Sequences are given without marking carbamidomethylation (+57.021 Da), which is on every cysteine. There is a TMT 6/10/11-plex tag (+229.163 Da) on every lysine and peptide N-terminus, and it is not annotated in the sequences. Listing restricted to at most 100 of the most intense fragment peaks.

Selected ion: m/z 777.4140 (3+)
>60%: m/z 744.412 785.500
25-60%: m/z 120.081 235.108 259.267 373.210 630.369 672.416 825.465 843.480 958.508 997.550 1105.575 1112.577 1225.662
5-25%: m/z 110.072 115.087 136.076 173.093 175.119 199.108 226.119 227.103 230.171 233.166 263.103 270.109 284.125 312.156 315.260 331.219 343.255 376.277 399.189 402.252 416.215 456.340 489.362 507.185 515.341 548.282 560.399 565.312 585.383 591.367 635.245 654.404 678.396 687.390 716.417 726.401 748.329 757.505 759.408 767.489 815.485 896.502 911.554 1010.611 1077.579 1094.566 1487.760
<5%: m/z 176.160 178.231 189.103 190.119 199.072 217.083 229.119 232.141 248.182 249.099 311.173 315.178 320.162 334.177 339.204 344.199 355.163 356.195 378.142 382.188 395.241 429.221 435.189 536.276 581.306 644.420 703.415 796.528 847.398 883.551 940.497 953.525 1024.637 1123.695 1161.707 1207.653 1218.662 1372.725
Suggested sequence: TALDGGVN[+0.9840]FIDTAFIYGLGR, confident, 99%
Calculated mass: 2329.2157 Da
Precursor error: +1.9 ppm
Share of listed intensity explained: 58%
Protein's organism: Bacillus subtilis
Observed mass: 2329.220 Da
Order not fixed by the main ion series: Y16-L18
Peak identities: y1 at 175.119; y2 at 232.141; y5 at 565.312; y6 at 678.396; y7 at 825.465; y8 at 896.502; y9 at 997.550; y10 at 1112.577; y11 at 1225.662; y12 at 1372.725; y13 at 1487.760; b1 at 331.219; b2 at 402.252; b3 at 515.341; b4 at 630.369; b5 at 687.390; b6 at 744.412; b7 at 843.480; b8 at 958.508; b9 at 1105.575; b10 at 1218.662; y5-NH3 at 548.282; y10-H2O at 1094.566; y11-H2O at 1207.653; b6-H2O at 726.401; b8-H2O at 940.497; a6 at 716.417; a7 at 815.485; a9 at 1077.579; internal TA at 173.093; internal DT-H2O at 199.072; internal DT at 217.083; internal LD at 229.119; internal N[+0.9840]F-CO at 235.108; internal N[+0.9840]F at 263.103; internal TAF at 320.162; internal IYG at 334.177; internal DTAF at 435.189; imm F at 120.081; imm Y at 136.076; cleaved tag at 230.171

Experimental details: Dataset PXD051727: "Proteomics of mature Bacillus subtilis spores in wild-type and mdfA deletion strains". Sample species: Bacillus subtilis PY79. Recorded for this sample: strain: PY79; material: mature spores; extract: high pH reversed-phase peptide fraction; fraction: 5. The digesting enzyme was trypsin. MS instrument: Orbitrap Fusion.